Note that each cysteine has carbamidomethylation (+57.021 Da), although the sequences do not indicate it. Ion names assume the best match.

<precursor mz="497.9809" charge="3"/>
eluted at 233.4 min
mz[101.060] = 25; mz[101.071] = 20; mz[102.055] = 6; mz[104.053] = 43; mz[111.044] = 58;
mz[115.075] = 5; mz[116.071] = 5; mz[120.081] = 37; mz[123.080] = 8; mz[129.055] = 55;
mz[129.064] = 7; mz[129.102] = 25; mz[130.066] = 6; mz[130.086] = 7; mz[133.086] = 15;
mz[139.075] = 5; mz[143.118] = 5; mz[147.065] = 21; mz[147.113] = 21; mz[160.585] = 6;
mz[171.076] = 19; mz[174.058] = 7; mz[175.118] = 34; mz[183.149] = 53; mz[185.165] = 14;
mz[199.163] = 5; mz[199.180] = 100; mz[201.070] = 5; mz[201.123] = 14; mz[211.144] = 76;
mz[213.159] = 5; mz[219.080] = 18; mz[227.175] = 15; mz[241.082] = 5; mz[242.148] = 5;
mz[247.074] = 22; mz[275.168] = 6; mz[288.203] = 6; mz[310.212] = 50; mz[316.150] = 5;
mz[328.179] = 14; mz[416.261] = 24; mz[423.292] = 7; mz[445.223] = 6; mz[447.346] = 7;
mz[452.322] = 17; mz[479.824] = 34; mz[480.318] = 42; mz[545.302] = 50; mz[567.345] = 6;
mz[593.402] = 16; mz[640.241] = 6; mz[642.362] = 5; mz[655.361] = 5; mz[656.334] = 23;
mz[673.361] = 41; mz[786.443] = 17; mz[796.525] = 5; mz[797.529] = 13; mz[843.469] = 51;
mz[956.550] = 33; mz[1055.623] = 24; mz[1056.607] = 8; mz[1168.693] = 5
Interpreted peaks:
- y1 +R, 175.12
- y2 +L, 288.20
- y3 +Q, 416.26
- y4 +E, 545.30
- y5 +Q, 673.36
- y6 +L, 786.44
- y7 +G, 843.47
- y8 +L, 956.55
- y9 +V, 1055.62
- y10 +L, 1168.69
- b2 +LI, 227.18
- y5-NH3, 656.33
- y5-H2O(2+), 328.18
- a2, 199.18
- int PLV, 310.21
- int IPLV, 423.29
- int PLVLG, 480.32
- int PLVLGL, 593.40
- immonium Q, 101.07
- immonium E, 102.06
Proposed sequence: LIPLVLGLQEQLR
Confidence: 99%
PTMs: none; Chemical formula: C69H122N18O18; Monoisotopic mass: 1490.9184 Da; Precursor error: +1.6 ppm; Cleavages seen: 11 of 12; From protein: Importin-13 (IPO13, O94829); Location: 282-294; Species: Homo sapiens; Precursor neutral mass: 1490.921 Da; Order taken from the database: none

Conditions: The biological material was derived from Homo sapiens. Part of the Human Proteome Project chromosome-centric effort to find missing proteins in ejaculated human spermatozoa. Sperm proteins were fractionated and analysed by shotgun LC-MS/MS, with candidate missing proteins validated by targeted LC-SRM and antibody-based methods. Sample details: material: ejaculated spermatozoa. The proteins were cleaved with trypsin. For these spectra the fragmentation method was HCD.